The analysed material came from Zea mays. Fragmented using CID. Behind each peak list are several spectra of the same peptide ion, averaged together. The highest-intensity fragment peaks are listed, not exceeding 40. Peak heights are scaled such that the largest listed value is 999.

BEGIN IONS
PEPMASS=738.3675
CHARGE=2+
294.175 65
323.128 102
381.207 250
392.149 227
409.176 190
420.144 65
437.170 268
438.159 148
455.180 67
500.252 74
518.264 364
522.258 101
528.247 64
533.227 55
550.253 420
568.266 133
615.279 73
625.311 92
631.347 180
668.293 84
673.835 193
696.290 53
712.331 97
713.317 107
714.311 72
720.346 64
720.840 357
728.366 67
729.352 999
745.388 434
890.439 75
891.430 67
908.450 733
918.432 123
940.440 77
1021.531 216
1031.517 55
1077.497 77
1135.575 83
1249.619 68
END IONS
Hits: {"EPNNLYNIHSFK": 0.99}
PTMs: none | Chemical formula: C67H98N18O20 | Theoretical neutral mass: 1474.7205 Da | Matched intensity: 78% | Bond coverage: 10 of 11 | Stretches of unproven order: F11-K12
Peak assignments: {"y2": 294.175, "b3-18": 323.128, "y3": 381.207, "b4-18": 437.170, "b4-17": 438.159, "b4": 455.180, "y4-18": 500.252, "y4": 518.264, "int. YNIH": 528.247, "b5-18": 550.253, "b5": 568.266, "y10(2+)": 625.311, "y5": 631.347, "y11(2+)": 673.835, "b6-18": 713.317, "b6-18 iso1": 714.311, "y6-17": 728.366, "parent-18(2+)": 729.352, "y6": 745.388, "y7-18": 890.439, "y7-17": 891.430, "y7": 908.450, "b8-18": 940.440, "y8": 1021.531, "b9-18": 1077.497, "y9": 1135.575, "y10": 1249.619}